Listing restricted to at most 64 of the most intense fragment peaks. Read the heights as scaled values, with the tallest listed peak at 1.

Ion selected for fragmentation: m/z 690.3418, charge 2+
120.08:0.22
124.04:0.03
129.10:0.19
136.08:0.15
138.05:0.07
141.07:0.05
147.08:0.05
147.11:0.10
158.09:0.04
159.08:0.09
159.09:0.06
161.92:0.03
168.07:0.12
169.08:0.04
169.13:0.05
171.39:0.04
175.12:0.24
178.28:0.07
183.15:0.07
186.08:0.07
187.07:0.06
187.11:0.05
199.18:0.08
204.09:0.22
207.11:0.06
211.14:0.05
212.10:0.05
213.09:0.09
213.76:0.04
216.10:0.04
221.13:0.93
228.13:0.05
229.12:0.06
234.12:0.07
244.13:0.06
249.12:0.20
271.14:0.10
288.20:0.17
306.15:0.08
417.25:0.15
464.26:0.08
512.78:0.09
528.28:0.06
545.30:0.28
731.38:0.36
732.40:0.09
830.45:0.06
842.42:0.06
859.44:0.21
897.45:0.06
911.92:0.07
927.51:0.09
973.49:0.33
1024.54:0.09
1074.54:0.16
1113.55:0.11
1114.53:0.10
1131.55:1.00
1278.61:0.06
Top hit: TFGTNQWQELR (99%)
Calculated monoisotopic mass: 1378.6630 Da | Matched intensity: 65% | Cleavages seen: 10 of 10 | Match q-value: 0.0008 | Precursor neutral mass: 1378.669 Da
Interpreted peaks: immonium F = 120.08; internal GT-18 = 141.07; y(1)-17 = 158.09; internal GT = 159.08; immonium W = 159.09; y(1) = 175.12; internal TN = 216.10; a(2) = 221.13; b(2) = 249.12; y(2) = 288.20; b(3) = 306.15; y(3) = 417.25; y(4)-17 = 528.28; y(4) = 545.30; y(5) = 731.38; y(6)-17 = 842.42; y(6) = 859.44; y(7) = 973.49; y(8) = 1074.54; y(9)-18 = 1113.55; y(9)-17 = 1114.53; y(9) = 1131.55; y(10) = 1278.61

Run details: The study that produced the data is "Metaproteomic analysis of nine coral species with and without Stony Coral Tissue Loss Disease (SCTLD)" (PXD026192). The digesting enzyme was trypsin. The mass spectrometer was Orbitrap Fusion Lumos.